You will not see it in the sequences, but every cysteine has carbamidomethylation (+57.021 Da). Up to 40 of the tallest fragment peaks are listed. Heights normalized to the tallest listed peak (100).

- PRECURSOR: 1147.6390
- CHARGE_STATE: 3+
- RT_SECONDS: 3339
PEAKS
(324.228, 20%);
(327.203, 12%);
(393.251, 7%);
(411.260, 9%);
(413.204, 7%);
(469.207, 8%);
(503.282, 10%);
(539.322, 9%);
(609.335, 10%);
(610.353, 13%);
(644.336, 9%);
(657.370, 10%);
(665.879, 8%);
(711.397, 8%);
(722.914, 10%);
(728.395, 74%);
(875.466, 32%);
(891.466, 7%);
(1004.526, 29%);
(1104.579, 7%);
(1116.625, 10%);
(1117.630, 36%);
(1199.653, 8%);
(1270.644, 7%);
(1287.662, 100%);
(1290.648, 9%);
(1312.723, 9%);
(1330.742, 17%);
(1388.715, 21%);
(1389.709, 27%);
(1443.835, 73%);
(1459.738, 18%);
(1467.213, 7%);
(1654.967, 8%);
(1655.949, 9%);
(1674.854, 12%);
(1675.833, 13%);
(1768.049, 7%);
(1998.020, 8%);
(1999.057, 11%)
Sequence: no confident match
Neutral mass: 3439.895 Da

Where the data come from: The digestion used trypsin. Spectrometer: Q Exactive HF.